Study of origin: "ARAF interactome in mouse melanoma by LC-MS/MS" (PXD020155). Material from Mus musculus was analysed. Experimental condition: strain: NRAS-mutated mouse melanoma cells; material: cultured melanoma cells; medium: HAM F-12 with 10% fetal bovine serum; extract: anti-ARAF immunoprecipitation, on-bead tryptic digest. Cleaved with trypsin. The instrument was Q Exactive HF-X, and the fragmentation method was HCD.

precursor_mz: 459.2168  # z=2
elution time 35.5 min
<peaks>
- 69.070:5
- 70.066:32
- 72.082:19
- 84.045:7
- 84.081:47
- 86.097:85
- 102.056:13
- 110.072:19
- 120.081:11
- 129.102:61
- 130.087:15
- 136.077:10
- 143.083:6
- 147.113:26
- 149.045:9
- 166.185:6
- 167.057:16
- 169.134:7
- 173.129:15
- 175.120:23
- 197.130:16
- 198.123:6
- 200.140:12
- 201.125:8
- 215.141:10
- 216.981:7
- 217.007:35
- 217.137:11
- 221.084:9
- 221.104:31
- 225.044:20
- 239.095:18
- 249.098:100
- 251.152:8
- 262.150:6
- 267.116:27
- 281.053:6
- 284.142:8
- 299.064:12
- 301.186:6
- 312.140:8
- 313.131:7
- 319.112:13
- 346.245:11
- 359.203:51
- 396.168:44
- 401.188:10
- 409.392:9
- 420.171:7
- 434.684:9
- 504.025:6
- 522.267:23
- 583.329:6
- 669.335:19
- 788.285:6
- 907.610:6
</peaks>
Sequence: [-17.0265]-QHFYPSR, probability 0.99
Modified residues: cyclisation to pyroglutamate on the N-terminus
Intensity explained: 37%
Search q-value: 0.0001
Precursor neutral mass: 916.419 Da
Marked peaks:
<peaks>
- 69.070:5 unknown
- 70.066:32 Imm-P
- 72.082:19 unknown
- 84.045:7 a(1)
- 84.081:47 unknown
- 86.097:85 unknown
- 102.056:13 unknown
- 110.072:19 Imm-H
- 120.081:11 Imm-F
- 129.102:61 unknown
- 130.087:15 unknown
- 136.077:10 Imm-Y
- 143.083:6 unknown
- 147.113:26 unknown
- 149.045:9 unknown
- 166.185:6 unknown
- 167.057:16 unknown
- 169.134:7 unknown
- 173.129:15 unknown
- 175.120:23 y(1)
- 197.130:16 unknown
- 198.123:6 unknown
- 200.140:12 unknown
- 201.125:8 unknown
- 215.141:10 unknown
- 216.981:7 unknown
- 217.007:35 unknown
- 217.137:11 unknown
- 221.084:9 unknown
- 221.104:31 a(2)
- 225.044:20 unknown
- 239.095:18 unknown
- 249.098:100 b(2)
- 251.152:8 unknown
- 262.150:6 y(2)
- 267.116:27 unknown
- 281.053:6 unknown
- 284.142:8 unknown
- 299.064:12 unknown
- 301.186:6 unknown
- 312.140:8 unknown
- 313.131:7 unknown
- 319.112:13 unknown
- 346.245:11 unknown
- 359.203:51 y(3)
- 396.168:44 b(3)
- 401.188:10 unknown
- 409.392:9 unknown
- 420.171:7 unknown
- 434.684:9 unknown
- 504.025:6 unknown
- 522.267:23 y(4)
- 583.329:6 unknown
- 669.335:19 y(5)
- 788.285:6 unknown
- 907.610:6 unknown
</peaks>